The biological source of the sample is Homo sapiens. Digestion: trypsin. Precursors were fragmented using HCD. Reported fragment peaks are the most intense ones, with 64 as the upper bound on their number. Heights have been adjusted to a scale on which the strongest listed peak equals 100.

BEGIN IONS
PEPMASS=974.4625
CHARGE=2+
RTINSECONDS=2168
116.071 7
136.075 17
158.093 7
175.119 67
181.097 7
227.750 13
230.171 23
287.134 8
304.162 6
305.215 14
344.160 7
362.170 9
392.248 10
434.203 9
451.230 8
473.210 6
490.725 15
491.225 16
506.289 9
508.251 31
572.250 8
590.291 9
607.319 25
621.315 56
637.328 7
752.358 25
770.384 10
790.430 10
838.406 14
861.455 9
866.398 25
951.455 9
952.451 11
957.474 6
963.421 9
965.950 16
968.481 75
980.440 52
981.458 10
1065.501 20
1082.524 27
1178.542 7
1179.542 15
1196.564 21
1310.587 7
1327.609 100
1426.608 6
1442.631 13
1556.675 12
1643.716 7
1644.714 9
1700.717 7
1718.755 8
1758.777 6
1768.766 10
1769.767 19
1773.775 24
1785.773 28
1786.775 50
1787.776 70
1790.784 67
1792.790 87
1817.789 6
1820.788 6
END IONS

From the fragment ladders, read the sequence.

Precursor: m/z 974.4625; charge: 2+; neutral mass: 1946.910 Da.

Beginning at water plus a proton (19.018), read the y ions from the C-terminus:
y1 175.119: +156.101 = R
y2 304.162: +129.043 = E
y3 451.230: +147.068 = F
y4 508.251: +57.021 = G
y5 607.319: +99.068 = V
y6 770.384: +163.065 = Y
y8 968.481: +198.097 = maybe P + T; order not shown
y9 1082.524: +114.043 = N
y10 1196.564: +114.040 = N
y11 1327.609: +131.045 = M
y12 1442.631: +115.022 = D
y13 1556.675: +114.044 = N
Last y -> MH+ (whole peptide): 391.24 = S with the terminal +304.21

b series from the N-terminal end, starting value H+ (1.007):
b1 392.248: +391.241 = S with the terminal +304.21
b2 506.289: +114.041 = N
b3 621.315: +115.026 = D
b4 752.358: +131.043 = M
b5 866.398: +114.040 = N
b6 980.440: +114.042 = N
b8 1178.542: +198.102 = maybe P + T; order not shown

These steps get as far as [TMTpro]-SNDMNN{198.102}YVGFER, leaving the gaps open.

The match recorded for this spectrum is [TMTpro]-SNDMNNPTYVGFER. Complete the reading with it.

The gap of 198.102 is PT, calculated 198.100.
The peptide's calculated mass is 1946.912 Da.

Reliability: near certain, 99%
Assigned peaks:
immonium Y 136.08
y1-NH3 158.09
y1 175.12
y2-NH3 287.13
y2 304.16
intact tag 305.22
PTY-H2O internal 344.16
PTY internal 362.17
b1 392.25
y3-NH3 434.20
y3 451.23
y4-NH3 491.23
b2 506.29
y4 508.25
y5-NH3 590.29
y5 607.32
b3 621.32
b4 752.36
y6 770.38
a5 838.41
b5 866.40
y8-NH3 951.46
a6 952.45
b6-NH3 963.42
precursor-NH3++ 965.95
y8 968.48
b6 980.44
y9-NH3 1065.50
y9 1082.52
b8 1178.54
y10-NH3 1179.54
y10 1196.56
y11-NH3 1310.59
y11 1327.61
y12 1442.63
y13 1556.68